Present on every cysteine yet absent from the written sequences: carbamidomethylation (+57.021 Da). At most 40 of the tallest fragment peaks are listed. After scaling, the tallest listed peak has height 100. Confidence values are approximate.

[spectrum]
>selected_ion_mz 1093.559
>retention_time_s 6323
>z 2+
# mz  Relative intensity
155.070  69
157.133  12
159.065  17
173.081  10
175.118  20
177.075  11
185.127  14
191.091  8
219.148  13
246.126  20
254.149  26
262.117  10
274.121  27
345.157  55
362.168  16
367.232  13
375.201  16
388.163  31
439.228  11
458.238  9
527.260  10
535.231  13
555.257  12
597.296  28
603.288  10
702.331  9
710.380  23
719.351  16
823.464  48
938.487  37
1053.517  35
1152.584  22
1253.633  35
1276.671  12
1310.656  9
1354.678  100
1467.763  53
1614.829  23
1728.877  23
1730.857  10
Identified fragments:
- y12, 1354.678
- b3, 345.157
- y13, 1467.763
- y7, 823.464
- y8, 938.487
- y9, 1053.517
- y11, 1253.633
- internal-CLN, 388.163
- y5, 597.296
- internal-LC, 274.121
- y14, 1614.829
- y15, 1728.877
- y6, 710.380
- y10, 1152.584
- y1, 175.118
- internal-LC-CO, 246.126
- b6, 719.351
- internal-LNF, 375.201
- b2, 185.127
- internal-CLNF, 535.231
- b5-NH3, 555.257
- a2, 157.133
- y3, 439.228
- b16-NH3, 1730.857
- y9^2, 527.260
- internal-NF, 262.117
- b6-NH3, 702.331
- b4, 458.238
Ranking:
1. ALCLNFITTVDDILGTTYR, 99%
Molecular formula: C97H156N24O31S
Matched intensity: 77%
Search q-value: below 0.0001
Measured neutral mass: 2185.103 Da
Order taken from the database: A1-L2, G15-T16, T17-Y18

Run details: The biological material was derived from Nitrospira moscoviensis. The sample: run type: fraction series; strain: M-1; genome: NZ_CP011801.1; material: cells; medium: NOB mineral salts medium with nitrite; setting: membrane bioreactor, steady state; extract: soluble protein fraction, high pH reversed-phase fractionated; fraction: high pH fraction 8. The peptides result from digestion with trypsin. The measurements were made on Q Exactive.